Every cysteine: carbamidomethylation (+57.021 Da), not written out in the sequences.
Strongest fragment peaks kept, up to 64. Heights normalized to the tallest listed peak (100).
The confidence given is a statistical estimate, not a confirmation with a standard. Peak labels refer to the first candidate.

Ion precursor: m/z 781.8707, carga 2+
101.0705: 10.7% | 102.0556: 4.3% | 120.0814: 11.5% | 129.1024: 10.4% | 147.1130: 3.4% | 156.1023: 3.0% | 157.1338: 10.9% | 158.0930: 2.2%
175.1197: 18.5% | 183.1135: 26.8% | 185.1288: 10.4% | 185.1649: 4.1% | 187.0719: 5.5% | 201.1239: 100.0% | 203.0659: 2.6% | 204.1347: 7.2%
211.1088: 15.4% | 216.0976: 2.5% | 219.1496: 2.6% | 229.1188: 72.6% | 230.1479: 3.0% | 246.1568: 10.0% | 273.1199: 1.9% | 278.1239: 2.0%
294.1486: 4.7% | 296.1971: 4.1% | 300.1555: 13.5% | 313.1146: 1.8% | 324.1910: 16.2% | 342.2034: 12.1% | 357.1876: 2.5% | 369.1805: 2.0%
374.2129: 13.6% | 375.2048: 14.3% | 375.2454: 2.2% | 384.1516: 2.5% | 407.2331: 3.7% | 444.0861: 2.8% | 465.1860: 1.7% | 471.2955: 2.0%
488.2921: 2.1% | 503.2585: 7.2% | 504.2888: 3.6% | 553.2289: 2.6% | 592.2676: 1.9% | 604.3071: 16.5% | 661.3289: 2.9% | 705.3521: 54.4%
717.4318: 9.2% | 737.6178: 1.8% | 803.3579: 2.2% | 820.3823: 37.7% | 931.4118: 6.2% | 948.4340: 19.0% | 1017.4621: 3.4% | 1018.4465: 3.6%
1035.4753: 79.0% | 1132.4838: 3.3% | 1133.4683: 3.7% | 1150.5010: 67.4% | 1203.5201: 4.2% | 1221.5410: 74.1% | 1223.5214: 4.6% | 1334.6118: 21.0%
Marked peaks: 101.07 is immonium Q | 102.06 is a1 | 157.13 is IA-28 internal | 158.09 is y1-17 | 175.12 is y1 | 185.13 is IA internal | 187.07 is AD internal | 201.12 is a2 | 203.07 is DS internal | 211.11 is b2-18 | 216.10 is SQ internal | 229.12 is b2 | 246.16 is y2 | 300.16 is IAD internal | 324.19 is b3-18 | 342.20 is b3 | 357.19 is y3-17 | 374.21 is y3 | 503.26 is y4 | 604.31 is y5 | 705.35 is y6 | 803.36 is y7-17 | 820.38 is y7 | 931.41 is y8-17 | 948.43 is y8 | 1017.46 is y9-18 | 1018.45 is y9-17 | 1035.48 is y9 | 1132.48 is y10-18 | 1133.47 is y10-17 | 1150.50 is y10 | 1203.52 is y11-18 | 1221.54 is y11 | 1334.61 is y12
Leading candidate: EVIADSQDTTEQAR
P(correct): 0.99
Error: +3.1 ppm
Explained intensity: 83%
Cleavages seen: 12 of 13
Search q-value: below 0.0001
Source protein: Alpha-D-phosphohexomutase alpha/beta/alpha domain-containing protein (HMPREF9195_00290, A0AA87TH41)
Protein positions: 209-222

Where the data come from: Experimental condition: material: cell pellet. Proteolysis: trypsin. The instrument was Q Exactive.